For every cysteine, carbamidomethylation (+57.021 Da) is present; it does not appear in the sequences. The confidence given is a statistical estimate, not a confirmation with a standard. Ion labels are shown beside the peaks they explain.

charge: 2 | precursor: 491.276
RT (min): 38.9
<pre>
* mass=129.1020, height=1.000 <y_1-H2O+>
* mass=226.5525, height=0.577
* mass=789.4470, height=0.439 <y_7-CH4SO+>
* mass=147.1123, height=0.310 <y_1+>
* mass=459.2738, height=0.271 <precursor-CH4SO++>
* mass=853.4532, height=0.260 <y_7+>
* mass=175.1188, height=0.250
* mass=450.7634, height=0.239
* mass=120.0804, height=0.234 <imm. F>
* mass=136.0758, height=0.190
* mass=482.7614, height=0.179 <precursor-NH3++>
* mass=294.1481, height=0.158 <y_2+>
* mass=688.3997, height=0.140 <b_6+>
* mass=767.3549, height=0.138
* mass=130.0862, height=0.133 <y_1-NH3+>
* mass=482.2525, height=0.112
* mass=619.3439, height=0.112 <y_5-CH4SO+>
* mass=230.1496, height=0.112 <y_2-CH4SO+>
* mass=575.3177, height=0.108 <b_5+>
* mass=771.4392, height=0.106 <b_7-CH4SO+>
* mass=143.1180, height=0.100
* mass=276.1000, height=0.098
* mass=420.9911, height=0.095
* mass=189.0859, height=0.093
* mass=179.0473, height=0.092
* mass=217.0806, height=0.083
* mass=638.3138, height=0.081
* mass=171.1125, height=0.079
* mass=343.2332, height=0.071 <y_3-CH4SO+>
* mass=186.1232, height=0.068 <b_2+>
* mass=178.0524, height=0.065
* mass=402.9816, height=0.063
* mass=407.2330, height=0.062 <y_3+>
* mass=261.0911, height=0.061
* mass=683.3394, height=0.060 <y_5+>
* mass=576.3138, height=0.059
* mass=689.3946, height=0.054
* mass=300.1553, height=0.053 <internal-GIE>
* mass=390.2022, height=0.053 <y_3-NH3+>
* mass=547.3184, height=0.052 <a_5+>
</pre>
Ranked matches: {"KGIEFLM(ox)K": "99%"}
Modifications: oxidation on M7
Theoretical neutral mass: 980.5365 Da
Share of listed intensity explained: 61%
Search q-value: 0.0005
From protein: Dihydrolipoyl dehydrogenase (lpdA, A0ABX5QR84)
Position in protein: 95-102
Species: Fervidobacterium changbaicum
Stretches of unproven order: E4-F5

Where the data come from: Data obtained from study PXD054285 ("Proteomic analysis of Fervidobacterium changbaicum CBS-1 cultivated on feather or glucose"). Source species: Fervidobacterium changbaicum. Comparative shotgun proteomics of the thermophilic bacterium Fervidobacterium changbaicum CBS-1 grown anaerobically on chicken feather or glucose as sole carbon source. Cellular proteome and exoproteome were analysed to find enzymes involved in feather keratin degradation. The sample: strain: CBS-1; genome: CP026721. Protein digestion was performed with trypsin. The measurements were made on Orbitrap Exploris 480.